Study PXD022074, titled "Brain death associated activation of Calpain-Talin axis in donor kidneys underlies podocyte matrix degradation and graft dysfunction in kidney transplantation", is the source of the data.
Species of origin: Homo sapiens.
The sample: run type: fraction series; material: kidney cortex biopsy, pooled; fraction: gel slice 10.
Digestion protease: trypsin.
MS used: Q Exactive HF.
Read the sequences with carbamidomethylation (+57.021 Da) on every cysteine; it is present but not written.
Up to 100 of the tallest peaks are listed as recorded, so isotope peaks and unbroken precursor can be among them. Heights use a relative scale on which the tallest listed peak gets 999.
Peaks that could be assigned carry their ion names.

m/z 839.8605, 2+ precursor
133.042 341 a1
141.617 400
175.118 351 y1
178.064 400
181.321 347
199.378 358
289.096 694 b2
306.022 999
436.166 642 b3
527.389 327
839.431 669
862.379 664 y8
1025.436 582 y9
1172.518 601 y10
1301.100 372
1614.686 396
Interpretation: CQFAFYGGESGYHR
Confidence in the match: fairly high
Calculated mass: 1677.6994 Da
Precursor error: +4.2 ppm
Bond coverage: 6 of 13
Taxon: Homo sapiens
Observed mass: 1677.706 Da
Order not shown by the fragments: C1-Q2, G7-H13